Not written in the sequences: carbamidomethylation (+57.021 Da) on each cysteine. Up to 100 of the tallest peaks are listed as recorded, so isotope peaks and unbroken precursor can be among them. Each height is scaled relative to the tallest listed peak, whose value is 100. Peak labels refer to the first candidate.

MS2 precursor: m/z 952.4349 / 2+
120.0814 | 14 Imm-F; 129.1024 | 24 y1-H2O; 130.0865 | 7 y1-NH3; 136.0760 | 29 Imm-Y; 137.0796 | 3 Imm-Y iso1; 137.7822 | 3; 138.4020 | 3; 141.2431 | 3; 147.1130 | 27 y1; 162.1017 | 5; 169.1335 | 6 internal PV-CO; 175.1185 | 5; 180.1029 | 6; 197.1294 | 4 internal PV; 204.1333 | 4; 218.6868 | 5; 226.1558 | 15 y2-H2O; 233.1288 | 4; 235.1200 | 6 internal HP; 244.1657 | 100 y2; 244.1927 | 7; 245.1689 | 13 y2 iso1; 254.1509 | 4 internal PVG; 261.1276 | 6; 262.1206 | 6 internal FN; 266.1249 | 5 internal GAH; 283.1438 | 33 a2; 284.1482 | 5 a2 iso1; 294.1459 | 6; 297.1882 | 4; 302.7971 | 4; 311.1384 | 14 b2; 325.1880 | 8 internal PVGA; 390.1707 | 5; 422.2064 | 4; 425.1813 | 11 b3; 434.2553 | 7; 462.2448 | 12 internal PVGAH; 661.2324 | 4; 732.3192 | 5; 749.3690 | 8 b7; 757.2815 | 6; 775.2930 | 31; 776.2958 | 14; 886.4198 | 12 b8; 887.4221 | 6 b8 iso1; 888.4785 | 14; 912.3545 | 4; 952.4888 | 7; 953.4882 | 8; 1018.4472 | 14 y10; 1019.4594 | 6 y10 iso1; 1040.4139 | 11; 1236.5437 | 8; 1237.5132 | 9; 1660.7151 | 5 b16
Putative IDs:
1. YFNPVGAHPSGTMGEDPK (confidence 90%)
PTMs: none | Calculated monoisotopic mass: 1902.8570 Da | Mass error: -0.9 ppm | Cleavages seen: 6 of 17 | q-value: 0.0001 | Source protein: UDP-glucose 4-epimerase (galE, B4F0A8) | Residues: 177-194 | Species: Proteus mirabilis | Neutral mass: 1902.855 Da | Residues the ladder does not order: Y1-F2, P4-A7, P9-D16

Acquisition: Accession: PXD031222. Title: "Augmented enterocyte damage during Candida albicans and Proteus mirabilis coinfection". Species in the dataset: Candida albicans and Proteus mirabilis HI4320. Recorded for this sample: strain: HI4320; medium: KBM cell culture medium; treatment: none (unconditioned medium); time: 5 h. Digest: trypsin. Spectra from Q Exactive HF.